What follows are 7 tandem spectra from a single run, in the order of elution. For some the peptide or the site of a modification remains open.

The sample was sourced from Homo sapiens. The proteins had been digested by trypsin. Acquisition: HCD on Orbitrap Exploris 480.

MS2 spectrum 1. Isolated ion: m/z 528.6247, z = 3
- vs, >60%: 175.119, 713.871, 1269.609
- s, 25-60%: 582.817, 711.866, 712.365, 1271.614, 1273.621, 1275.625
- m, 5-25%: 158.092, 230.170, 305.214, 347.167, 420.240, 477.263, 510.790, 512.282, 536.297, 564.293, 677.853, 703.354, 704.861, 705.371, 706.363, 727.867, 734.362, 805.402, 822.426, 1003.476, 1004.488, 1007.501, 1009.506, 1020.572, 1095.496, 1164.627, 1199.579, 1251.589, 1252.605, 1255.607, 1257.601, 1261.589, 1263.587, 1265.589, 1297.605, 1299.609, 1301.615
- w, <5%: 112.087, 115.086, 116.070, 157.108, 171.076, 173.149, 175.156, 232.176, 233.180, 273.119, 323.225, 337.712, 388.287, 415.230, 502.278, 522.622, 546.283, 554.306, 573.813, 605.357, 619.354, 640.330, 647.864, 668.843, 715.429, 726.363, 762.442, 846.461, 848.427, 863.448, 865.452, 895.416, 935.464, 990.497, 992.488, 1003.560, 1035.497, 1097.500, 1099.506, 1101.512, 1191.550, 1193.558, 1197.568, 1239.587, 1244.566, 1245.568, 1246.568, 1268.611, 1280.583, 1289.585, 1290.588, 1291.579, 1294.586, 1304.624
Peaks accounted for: 175.119 -> y1 | 347.167 -> y3 | 1020.572 -> y7 | 510.790 -> y7^2 | 554.306 -> y8^2 | 1164.627 -> y9 | 582.817 -> y9^2 | 420.240 -> b1 | 477.263 -> b2 | 564.293 -> b3 | 734.362 -> b5 | 805.402 -> b6 | 619.354 -> b7^2 | 647.864 -> b8^2 | 705.371 -> b9^2 | 157.108 -> y1-H2O | 158.092 -> y1-NH3 | 273.119 -> y2-NH3 | 762.442 -> y4-NH3 | 502.278 -> y7-NH3^2 | 573.813 -> y9-H2O^2 | 546.283 -> b3-H2O | 536.297 -> a3 | 706.363 -> a5 | 522.622 -> parent-H2O^3 | 605.357 -> K[TMTpro]GD internal | 846.461 -> P[Oxidation]GAK[TMTpro]GD internal | 112.087 -> imm. R-NH3 | 305.214 -> intact tag
Candidate sequences: {"[TMTpro]-DGSP[Oxidation]GAK[TMTpro]GDR": "leaning"}

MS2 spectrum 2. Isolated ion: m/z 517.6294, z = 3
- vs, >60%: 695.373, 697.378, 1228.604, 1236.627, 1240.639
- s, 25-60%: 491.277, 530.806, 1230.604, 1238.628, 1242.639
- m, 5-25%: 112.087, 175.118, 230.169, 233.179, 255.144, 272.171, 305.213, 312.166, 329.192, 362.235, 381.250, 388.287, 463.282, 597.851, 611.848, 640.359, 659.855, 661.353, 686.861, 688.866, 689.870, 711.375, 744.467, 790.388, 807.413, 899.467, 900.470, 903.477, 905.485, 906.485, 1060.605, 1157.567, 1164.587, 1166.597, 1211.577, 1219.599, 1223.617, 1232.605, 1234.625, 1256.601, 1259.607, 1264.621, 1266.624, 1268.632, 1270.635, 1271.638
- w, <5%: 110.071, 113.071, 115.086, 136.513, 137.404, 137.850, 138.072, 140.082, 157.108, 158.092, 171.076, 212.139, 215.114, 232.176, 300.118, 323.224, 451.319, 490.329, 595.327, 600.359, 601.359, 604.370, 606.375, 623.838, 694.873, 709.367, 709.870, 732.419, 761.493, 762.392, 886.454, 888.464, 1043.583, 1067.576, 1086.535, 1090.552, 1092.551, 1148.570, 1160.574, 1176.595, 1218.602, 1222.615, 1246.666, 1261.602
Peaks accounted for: 175.118 -> y1 | 272.171 -> y2 | 329.192 -> y3 | 761.493 -> y4 | 381.250 -> y4^2 | 1060.605 -> y7 | 530.806 -> y7^2 | 595.327 -> y8^2 | 362.235 -> b1 | 491.277 -> b2 | 790.388 -> b5 | 611.848 -> b6^2 | 640.359 -> b7^2 | 157.108 -> y1-H2O | 158.092 -> y1-NH3 | 255.144 -> y2-NH3 | 312.166 -> y3-NH3 | 744.467 -> y4-NH3 | 1043.583 -> y7-NH3 | 463.282 -> a2 | 762.392 -> a5 | 112.087 -> imm. R-NH3 | 305.213 -> intact tag
Candidate sequences: {"[TMTpro]-GEP[Oxidation]GEK[TMTpro]GPR": "leaning"}

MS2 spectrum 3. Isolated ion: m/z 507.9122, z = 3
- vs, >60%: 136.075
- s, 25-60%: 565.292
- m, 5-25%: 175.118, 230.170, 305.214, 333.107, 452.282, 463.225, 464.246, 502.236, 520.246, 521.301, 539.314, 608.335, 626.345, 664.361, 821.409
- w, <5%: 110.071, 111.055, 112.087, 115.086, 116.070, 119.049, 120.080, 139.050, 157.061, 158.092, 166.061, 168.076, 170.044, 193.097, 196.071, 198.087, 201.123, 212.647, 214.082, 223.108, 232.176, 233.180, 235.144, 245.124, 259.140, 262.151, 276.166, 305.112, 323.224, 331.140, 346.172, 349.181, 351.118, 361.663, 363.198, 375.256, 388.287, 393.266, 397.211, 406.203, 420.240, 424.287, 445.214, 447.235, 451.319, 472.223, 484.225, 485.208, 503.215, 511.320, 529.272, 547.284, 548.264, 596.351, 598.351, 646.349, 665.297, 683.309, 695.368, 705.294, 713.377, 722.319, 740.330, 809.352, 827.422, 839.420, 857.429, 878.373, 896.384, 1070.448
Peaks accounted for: 175.118 -> y1 | 262.151 -> y2 | 349.181 -> y3 | 406.203 -> y4 | 463.225 -> y5 | 520.246 -> y6 | 683.309 -> y7 | 740.330 -> y8 | 809.352 -> y9 | 896.384 -> y10 | 1070.448 -> y12 | 452.282 -> b1 | 539.314 -> b2 | 626.345 -> b3 | 713.377 -> b4 | 839.420 -> b6 | 158.092 -> y1-NH3 | 245.124 -> y2-NH3 | 445.214 -> y5-H2O | 223.108 -> y5-H2O^2 | 503.215 -> y6-NH3 | 665.297 -> y7-H2O | 722.319 -> y8-H2O | 361.663 -> y8-H2O^2 | 878.373 -> y10-H2O | 521.301 -> b2-H2O | 608.335 -> b3-H2O | 695.368 -> b4-H2O | 821.409 -> b6-H2O | 424.287 -> a1 | 511.320 -> a2 | 598.351 -> a3 | 502.236 -> parent-NH3^3 | 139.050 -> SS[Dehydrated]-H2O internal | 157.061 -> SS[Dehydrated] internal | 196.071 -> SS[Dehydrated]G-H2O internal | 214.082 -> SS[Dehydrated]G internal | 112.087 -> imm. R-NH3 | 120.080 -> imm. F | 136.075 -> imm. Y | 305.214 -> intact tag
Candidate sequences: {"[TMTpro]-FSSSS[Dehydrated]GYGGGSSR": "leaning"}

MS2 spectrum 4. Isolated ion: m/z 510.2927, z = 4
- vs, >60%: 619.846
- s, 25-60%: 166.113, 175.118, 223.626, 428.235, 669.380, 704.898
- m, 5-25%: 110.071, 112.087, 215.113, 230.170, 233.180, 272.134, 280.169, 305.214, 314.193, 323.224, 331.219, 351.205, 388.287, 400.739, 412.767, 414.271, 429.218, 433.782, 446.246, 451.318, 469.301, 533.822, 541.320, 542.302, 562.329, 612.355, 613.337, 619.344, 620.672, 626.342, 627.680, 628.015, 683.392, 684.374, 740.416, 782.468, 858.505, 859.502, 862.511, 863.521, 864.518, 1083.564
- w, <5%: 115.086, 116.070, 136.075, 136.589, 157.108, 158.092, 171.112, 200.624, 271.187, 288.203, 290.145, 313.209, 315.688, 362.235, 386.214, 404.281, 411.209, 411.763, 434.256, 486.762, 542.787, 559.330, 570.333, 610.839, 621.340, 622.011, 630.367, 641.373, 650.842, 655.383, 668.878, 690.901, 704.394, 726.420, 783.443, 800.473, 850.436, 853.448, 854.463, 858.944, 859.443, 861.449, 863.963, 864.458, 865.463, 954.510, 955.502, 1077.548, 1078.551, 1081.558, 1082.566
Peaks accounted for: 175.118 -> y1 | 331.219 -> y2 | 166.113 -> y2^2 | 446.246 -> y3 | 223.626 -> y3^2 | 559.330 -> y4 | 280.169 -> y4^2 | 630.367 -> y5 | 315.688 -> y5^2 | 351.205 -> y6^2 | 800.473 -> y7 | 400.739 -> y7^2 | 486.762 -> y9^2 | 434.256 -> b1 | 433.782 -> b2^2 | 469.301 -> b3^2 | 533.822 -> b4^2 | 562.329 -> b5^2 | 619.846 -> b6^2 | 669.380 -> b7^2 | 704.898 -> b8^2 | 740.416 -> b9^2 | 854.463 -> b11^2 | 622.011 -> b12^3 | 157.108 -> y1-H2O | 158.092 -> y1-NH3 | 313.209 -> y2-H2O | 314.193 -> y2-NH3 | 428.235 -> y3-H2O | 429.218 -> y3-NH3 | 215.113 -> y3-NH3^2 | 541.320 -> y4-H2O | 542.302 -> y4-NH3 | 613.337 -> y5-NH3 | 684.374 -> y6-NH3 | 783.443 -> y7-NH3 | 954.510 -> y9-H2O | 610.839 -> b6-H2O^2 | 171.112 -> VA internal | 272.134 -> N[Deamidated]R internal | 112.087 -> imm. R-NH3 | 305.214 -> intact tag
Candidate sequences: {"[TMTpro]-EK[TMTpro]AEGDVAALN[Deamidated]RR": "confident"}

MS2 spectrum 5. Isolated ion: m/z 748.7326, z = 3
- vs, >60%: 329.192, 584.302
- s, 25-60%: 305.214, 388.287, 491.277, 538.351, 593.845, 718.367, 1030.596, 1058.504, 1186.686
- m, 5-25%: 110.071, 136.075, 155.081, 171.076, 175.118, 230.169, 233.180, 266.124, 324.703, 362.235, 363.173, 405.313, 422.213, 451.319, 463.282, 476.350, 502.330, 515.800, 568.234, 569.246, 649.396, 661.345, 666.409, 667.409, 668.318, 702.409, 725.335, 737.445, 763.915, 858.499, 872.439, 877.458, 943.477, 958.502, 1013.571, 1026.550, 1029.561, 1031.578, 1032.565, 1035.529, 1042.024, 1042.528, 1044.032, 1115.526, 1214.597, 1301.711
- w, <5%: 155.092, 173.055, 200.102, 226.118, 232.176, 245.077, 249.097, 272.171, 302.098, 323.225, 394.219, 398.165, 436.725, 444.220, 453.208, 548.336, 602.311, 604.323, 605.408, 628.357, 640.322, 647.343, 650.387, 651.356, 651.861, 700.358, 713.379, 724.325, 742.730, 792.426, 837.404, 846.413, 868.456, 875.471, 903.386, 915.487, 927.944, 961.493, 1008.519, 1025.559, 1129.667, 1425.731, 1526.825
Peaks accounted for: 175.118 -> y1 | 272.171 -> y2 | 329.192 -> y3 | 444.220 -> y4 | 1030.596 -> y7 | 515.800 -> y7^2 | 1129.667 -> y8 | 1186.686 -> y9 | 593.845 -> y9^2 | 1301.711 -> y10 | 651.356 -> y10^2 | 1526.825 -> y13 | 763.915 -> y13^2 | 792.426 -> y14^2 | 877.458 -> y16^2 | 362.235 -> b1 | 491.277 -> b2 | 604.323 -> b3 | 661.345 -> b4 | 718.367 -> b5 | 872.439 -> b7 | 943.477 -> b8 | 1058.504 -> b9 | 1115.526 -> b10 | 1214.597 -> b11 | 958.502 -> b15^2 | 1035.529 -> b17^2 | 1013.571 -> y7-NH3 | 868.456 -> y16-H2O^2 | 700.358 -> b5-H2O | 463.282 -> a2 | 915.487 -> a8 | 742.730 -> parent-H2O^3 | 155.081 -> GP internal | 171.076 -> P[Oxidation]G internal | 173.055 -> DG internal | 226.118 -> PGA internal | 398.165 -> PGADG internal | 453.208 -> P[Oxidation]GGPGA internal | 548.336 -> K[TMTpro]D internal | 702.409 -> PGK[TMTpro]D internal | 305.214 -> intact tag | 651.861 -> y10^2 isotope
Candidate sequences: {"[TMTpro]-GEP[Oxidation]GGPGADGVPGK[TMTpro]DGPR": "fairly confident"}

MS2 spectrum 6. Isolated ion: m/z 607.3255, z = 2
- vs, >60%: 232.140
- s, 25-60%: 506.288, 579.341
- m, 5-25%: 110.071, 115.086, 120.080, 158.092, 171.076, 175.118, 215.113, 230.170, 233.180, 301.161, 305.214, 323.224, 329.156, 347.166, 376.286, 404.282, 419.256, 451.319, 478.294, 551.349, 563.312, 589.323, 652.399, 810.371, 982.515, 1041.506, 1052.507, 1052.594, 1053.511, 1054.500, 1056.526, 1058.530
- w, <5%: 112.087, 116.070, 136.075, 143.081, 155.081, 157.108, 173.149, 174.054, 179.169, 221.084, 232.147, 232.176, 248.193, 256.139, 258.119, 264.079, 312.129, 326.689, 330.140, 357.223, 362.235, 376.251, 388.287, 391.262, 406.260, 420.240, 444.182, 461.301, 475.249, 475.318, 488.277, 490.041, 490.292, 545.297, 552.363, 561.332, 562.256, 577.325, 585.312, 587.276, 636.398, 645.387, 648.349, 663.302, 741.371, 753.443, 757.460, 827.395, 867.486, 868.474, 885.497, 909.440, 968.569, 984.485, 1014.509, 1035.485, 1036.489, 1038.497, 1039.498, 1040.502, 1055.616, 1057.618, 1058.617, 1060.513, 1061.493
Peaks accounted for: 175.118 -> y1 | 232.140 -> y2 | 347.166 -> y3 | 562.256 -> y5 | 663.302 -> y6 | 810.371 -> y7 | 404.282 -> b1 | 551.349 -> b2 | 652.399 -> b3 | 753.443 -> b4 | 867.486 -> b5 | 982.515 -> b6 | 157.108 -> y1-H2O | 158.092 -> y1-NH3 | 215.113 -> y2-NH3 | 329.156 -> y3-H2O | 330.140 -> y3-NH3 | 444.182 -> y4-NH3 | 376.286 -> a1 | 112.087 -> imm. R-NH3 | 120.080 -> imm. F | 305.214 -> intact tag
Candidate sequences: {"[TMTpro]-VFTTNN[Deamidated]GR": "confident"}

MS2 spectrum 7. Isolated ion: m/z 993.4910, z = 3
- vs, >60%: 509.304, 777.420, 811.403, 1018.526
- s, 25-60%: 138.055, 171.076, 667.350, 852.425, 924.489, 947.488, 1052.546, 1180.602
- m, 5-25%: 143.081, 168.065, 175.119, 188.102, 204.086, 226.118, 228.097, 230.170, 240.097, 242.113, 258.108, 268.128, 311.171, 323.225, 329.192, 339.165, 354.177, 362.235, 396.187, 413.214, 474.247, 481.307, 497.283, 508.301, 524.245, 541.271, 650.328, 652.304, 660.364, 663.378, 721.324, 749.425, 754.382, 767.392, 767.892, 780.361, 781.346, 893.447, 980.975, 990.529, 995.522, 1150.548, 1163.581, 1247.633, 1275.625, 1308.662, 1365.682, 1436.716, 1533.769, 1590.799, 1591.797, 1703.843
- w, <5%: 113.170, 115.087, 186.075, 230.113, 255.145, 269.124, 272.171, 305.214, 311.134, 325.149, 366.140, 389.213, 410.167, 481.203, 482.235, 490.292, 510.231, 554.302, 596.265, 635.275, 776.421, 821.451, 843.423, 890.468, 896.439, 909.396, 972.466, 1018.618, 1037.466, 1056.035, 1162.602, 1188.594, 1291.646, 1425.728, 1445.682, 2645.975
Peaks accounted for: 175.119 -> y1 | 272.171 -> y2 | 329.192 -> y3 | 497.283 -> y5 | 554.302 -> y6 | 667.350 -> y7 | 754.382 -> y8 | 811.403 -> y9 | 924.489 -> y10 | 995.522 -> y11 | 1052.546 -> y12 | 1180.602 -> y13 | 1308.662 -> y14 | 1365.682 -> y15 | 1436.716 -> y16 | 1533.769 -> y17 | 767.392 -> y17^2 | 1590.799 -> y18 | 1703.843 -> y19 | 852.425 -> y19^2 | 980.975 -> y22^2 | 362.235 -> b1 | 509.304 -> b2 | 663.378 -> b4 | 777.420 -> b5 | 890.468 -> b6 | 947.488 -> b7 | 1018.526 -> b8 | 1188.594 -> b10 | 1275.625 -> b11 | 1445.682 -> b13 | 255.145 -> y2-NH3 | 650.328 -> y7-NH3 | 1162.602 -> y13-H2O | 1163.581 -> y13-NH3 | 1291.646 -> y14-NH3 | 843.423 -> y19-H2O^2 | 972.466 -> y22-NH3^2 | 481.307 -> a2 | 749.425 -> a5 | 990.529 -> a8 | 1247.633 -> a11 | 143.081 -> P[Oxidation]G-CO internal | 171.076 -> P[Oxidation]G internal | 226.118 -> GPA internal | 228.097 -> NP[Oxidation] internal | 240.097 -> P[Oxidation]GS-H2O internal | 242.113 -> P[Oxidation]GA internal | 258.108 -> P[Oxidation]GS internal | 268.128 -> P[Oxidation]GP internal | 269.124 -> PGN internal | 339.165 -> P[Oxidation]GPA internal | 354.177 -> PAGQ internal | 396.187 -> P[Oxidation]GPAG internal | 482.235 -> PAGQQ internal | 510.231 -> PGNP[Oxidation]GA internal | 524.245 -> P[Oxidation]GPAGQ internal | 305.214 -> intact tag | 767.892 -> y17^2 isotope | 1591.797 -> y18 isotope
Candidate sequences: {"[TMTpro]-GFPGNP[Oxidation]GAP[Oxidation]GSP[Oxidation]GPAGQQGAIGSP[Oxidation]GPAGPR": "leaning"}